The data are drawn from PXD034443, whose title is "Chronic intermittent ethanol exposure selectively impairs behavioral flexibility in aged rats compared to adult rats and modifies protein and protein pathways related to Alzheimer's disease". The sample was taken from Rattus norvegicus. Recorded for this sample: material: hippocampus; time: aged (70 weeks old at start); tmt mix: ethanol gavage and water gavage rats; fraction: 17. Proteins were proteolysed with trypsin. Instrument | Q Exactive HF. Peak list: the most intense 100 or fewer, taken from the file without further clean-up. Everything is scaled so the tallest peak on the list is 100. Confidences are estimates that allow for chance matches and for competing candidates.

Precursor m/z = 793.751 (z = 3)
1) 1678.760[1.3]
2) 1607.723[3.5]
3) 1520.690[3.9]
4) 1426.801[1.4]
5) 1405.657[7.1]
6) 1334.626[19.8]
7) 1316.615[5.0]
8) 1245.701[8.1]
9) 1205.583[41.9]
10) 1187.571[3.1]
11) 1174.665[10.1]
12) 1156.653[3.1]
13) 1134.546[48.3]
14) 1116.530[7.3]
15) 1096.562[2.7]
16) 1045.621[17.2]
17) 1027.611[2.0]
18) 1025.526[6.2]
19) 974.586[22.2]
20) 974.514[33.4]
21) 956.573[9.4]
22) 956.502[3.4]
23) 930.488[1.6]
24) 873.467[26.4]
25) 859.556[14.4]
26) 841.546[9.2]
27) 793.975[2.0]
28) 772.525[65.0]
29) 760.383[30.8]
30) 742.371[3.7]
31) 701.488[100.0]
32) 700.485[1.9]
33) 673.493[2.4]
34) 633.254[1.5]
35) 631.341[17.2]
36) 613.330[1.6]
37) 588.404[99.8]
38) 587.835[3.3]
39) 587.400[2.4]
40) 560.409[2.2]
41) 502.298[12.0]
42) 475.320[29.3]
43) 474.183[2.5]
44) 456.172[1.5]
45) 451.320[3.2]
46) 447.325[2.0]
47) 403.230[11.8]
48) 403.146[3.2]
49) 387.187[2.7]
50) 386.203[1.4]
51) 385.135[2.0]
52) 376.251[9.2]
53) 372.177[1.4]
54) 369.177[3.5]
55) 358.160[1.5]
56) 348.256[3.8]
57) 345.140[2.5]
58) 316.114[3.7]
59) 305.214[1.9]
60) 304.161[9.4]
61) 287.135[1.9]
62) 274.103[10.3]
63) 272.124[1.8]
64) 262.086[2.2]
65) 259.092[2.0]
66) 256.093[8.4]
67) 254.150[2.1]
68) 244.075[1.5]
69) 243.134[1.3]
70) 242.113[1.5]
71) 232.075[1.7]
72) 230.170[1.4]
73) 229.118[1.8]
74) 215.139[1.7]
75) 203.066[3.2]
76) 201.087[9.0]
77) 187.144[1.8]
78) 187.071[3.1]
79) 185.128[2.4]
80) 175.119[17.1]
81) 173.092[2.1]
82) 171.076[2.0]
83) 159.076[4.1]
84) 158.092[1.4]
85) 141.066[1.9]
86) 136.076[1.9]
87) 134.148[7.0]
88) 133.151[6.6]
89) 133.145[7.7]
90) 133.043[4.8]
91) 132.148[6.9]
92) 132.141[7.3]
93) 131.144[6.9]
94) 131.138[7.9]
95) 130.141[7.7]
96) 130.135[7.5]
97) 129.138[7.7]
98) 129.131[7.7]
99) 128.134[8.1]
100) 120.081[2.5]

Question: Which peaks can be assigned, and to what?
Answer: 128.134 tag reporter, 129.131 tag reporter, 129.138 tag reporter, 130.135 tag reporter, 130.141 tag reporter, 131.138 tag reporter, 131.144 tag reporter, 132.141 tag reporter, 132.148 tag reporter, 133.043 immonium C(cam), 133.145 tag reporter, 133.151 tag reporter, 134.148 tag reporter, 141.066 internal AS-H2O, 158.092 y1-NH3, 159.076 internal AS, 173.092 internal AE-CO, 175.119 y1, 185.128 internal LA, 187.071 internal DA, 187.144 internal TL-CO, 201.087 internal AE, 203.066 internal SD, 215.139 internal TL, 229.118 internal EV, 232.075 internal AC(cam), 243.134 internal LE, 244.075 internal C(cam)T-H2O, 256.093 internal ASD-H2O, 259.092 internal EE, 262.086 internal C(cam)T, 272.124 internal AEA, 274.103 internal ASD, 287.135 y2-NH3, 304.161 y2, 305.214 tag ion, 316.114 internal DAE, 345.140 internal ASDA, 348.256 a1, 358.160 internal EEV, 372.177 internal LEE, 376.251 b1, 386.203 y3-NH3, 387.187 internal LASD, 403.146 internal SDAE, 403.230 y3, 447.325 a2, 475.320 b2, 502.298 y4, 560.409 a3, 588.404 b3, 613.330 y5-H2O, 631.341 y5, 673.493 a4, 701.488 b4, 742.371 y6-H2O, 760.383 y6, 772.525 b5, 841.546 b6-H2O, 859.556 b6, 873.467 y7, 956.502 y8-H2O, 956.573 b7-H2O, 974.514 y8, 974.586 b7, 1027.611 b8-H2O, 1045.621 b8, 1116.530 y9-H2O, 1134.546 y9, 1156.653 b9-H2O, 1174.665 b9, 1187.571 y10-H2O, 1205.583 y10, 1245.701 b10, 1316.615 y11-H2O, 1334.626 y11, 1405.657 y12, 1520.690 y13, 1607.723 y14, 1678.760 y15

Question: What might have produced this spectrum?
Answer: (tmtpro)-AVLLASDAEAC(cam)TLEEVVER 0.99

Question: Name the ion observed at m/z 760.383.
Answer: m/z 760.383 = y6; the last 6 residues (EEVVER), charge 1+.

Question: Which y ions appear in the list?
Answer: y1, y2, y3, y4, y5, y6, y7, y8, y9, y10, y11, y12, y13, y14 and y15.

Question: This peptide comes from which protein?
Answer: Inverted formin 2 (Inf2, A0ABK0LVR6), residues 347 to 365.